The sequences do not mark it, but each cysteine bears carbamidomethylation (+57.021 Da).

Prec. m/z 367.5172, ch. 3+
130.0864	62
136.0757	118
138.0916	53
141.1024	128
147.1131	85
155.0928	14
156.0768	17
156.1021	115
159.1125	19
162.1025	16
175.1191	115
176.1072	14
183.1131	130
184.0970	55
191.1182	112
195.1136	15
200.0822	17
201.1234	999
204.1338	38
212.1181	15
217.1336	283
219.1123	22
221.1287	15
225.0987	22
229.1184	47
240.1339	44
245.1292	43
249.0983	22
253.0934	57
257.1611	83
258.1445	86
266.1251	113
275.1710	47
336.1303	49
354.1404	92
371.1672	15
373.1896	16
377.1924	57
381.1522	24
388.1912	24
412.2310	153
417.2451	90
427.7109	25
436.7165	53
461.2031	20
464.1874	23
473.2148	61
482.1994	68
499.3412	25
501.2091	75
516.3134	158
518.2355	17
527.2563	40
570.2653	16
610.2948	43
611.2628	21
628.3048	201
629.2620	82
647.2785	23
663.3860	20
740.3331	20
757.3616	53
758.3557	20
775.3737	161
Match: DLPFTDHQK
Assignment confidence: 99%
PTMs: none; Molecular formula: C49H73N13O16; Theoretical neutral mass: 1099.5298 Da; Mass error: -0.0 ppm; Intensity explained: 64%; Bonds covered: 7 of 8; Observed mass: 1099.530 Da
What each peak is: 130.0864 is y1-NH3, 138.0916 is y2 2+, 147.1131 is y1, 201.1234 is a2, 217.1336 is PF-CO internal, 225.0987 is DH-CO internal, 229.1184 is b2, 245.1292 is PF internal, 253.0934 is DH internal, 257.1611 is y2-H2O, 258.1445 is y2-NH3, 266.1251 is HQ internal, 275.1710 is y2, 336.1303 is TDH-H2O internal, 354.1404 is TDH internal, 381.1522 is DHQ internal, 388.1912 is y6 2+, 412.2310 is y3, 427.7109 is y7-H2O 2+, 436.7165 is y7 2+, 461.2031 is PFTD internal, 482.1994 is TDHQ internal, 501.2091 is FTDH internal, 527.2563 is y4, 610.2948 is y5-H2O, 628.3048 is y5, 757.3616 is y6-H2O, 775.3737 is y6

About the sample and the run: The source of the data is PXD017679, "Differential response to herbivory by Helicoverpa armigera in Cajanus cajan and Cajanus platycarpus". The sample derives from Cajanus cajan. Sample details: material: leaf. The digesting enzyme was trypsin. Analysis was carried out on Q Exactive HF.